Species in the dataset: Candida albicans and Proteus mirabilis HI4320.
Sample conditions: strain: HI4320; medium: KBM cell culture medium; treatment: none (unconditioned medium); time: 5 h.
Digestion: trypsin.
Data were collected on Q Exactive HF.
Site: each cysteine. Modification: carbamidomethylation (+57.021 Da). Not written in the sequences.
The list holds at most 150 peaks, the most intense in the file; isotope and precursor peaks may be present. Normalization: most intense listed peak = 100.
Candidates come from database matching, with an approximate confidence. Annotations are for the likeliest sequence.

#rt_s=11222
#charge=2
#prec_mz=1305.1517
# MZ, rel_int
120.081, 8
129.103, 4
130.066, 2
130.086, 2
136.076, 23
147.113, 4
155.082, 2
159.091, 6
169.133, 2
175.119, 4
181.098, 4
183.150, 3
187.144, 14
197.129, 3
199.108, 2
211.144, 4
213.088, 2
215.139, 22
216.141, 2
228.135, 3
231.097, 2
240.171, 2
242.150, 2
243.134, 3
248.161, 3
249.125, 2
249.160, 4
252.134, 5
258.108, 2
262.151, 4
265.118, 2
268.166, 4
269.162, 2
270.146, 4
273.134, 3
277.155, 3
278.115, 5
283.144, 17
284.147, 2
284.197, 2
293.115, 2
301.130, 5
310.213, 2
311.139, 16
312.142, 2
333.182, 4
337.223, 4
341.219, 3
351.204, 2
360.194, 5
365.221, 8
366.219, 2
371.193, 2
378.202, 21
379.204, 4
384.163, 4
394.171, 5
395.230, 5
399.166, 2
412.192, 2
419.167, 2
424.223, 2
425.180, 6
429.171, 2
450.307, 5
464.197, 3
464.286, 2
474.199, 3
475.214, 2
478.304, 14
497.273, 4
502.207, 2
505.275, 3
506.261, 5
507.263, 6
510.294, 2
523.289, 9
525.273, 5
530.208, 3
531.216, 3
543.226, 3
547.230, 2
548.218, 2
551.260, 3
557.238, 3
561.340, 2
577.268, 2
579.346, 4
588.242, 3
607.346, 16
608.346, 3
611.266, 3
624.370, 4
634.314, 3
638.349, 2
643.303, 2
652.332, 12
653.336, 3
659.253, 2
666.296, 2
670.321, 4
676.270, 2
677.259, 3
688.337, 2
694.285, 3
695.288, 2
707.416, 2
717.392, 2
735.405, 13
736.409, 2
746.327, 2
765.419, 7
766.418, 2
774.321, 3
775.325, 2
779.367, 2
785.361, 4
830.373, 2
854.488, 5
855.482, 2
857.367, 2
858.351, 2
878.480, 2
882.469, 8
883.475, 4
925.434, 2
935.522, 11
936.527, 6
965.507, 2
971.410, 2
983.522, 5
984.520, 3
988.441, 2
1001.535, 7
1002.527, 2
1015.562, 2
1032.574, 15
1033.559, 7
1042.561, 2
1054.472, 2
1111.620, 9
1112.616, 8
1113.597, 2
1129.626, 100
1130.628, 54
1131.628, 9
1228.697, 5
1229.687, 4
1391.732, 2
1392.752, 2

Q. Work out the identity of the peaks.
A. 147.113 y1+; 248.161 y2+; 395.230 y3+; 523.289 y4+; 652.332 y5+; 765.419 y6+; 935.522 y8+; 1032.574 y9+; 1129.626 y10+; 1228.697 y11+; 215.139 b2+; 378.202 b3+; 525.273 b4+; 688.337 b5+; 129.103 y1-H2O+; 130.086 y1-NH3+; 505.275 y4-H2O+; 506.261 y4-NH3+; 634.314 y5-H2O+; 1111.620 y10-H2O+; 197.129 b2-H2O+; 360.194 b3-H2O+; 507.263 b4-H2O+; 670.321 b5-H2O+; 187.144 a2+; 497.273 a4+; 155.082 PG internal; 213.088 TE-H2O internal; 231.097 TE internal; 243.134 LE internal; 249.125 FT internal; 249.160 IY-CO internal; 252.134 PPG internal; 258.108 EQ internal; 265.118 EY-CO internal; 268.166 PGL internal; 273.134 NW-CO internal; 277.155 IY internal; 278.115 YN internal; 283.144 YF-CO internal; 284.197 GLL internal; 293.115 EY internal; 301.130 NW internal; 311.139 YF internal; 351.204 VPPG internal; 365.221 PPGL internal; 371.193 LEQ internal; 424.223 IYF internal; 425.180 FYN internal; 464.197 YNW internal; 478.304 PPGLL internal; 510.294 PGLLE internal; 588.242 YFYN internal; 607.346 PPGLLE internal; 611.266 FYNW internal; 638.349 PGLLEQ internal; 120.081 imm(F); 136.076 imm(Y); 159.091 imm(W); 216.141 b2+ iso1; 284.147 YF-CO internal iso1; 312.142 YF internal iso1; 379.204 b3+ iso1; 608.346 PPGLLE internal iso1; 653.336 y5+ iso1; 766.418 y6+ iso1; 936.527 y8+ iso1; 1112.616 y10-H2O+ iso1; 1130.628 y10+ iso1; 1131.628 y10+ iso2

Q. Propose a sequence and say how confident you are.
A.
1. TIYFYNWTEYVPPGLLEQFTK 0.99

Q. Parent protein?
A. Putrescine-binding periplasmic protein (potD, B4EYH9, Proteus mirabilis), residues 27 to 47.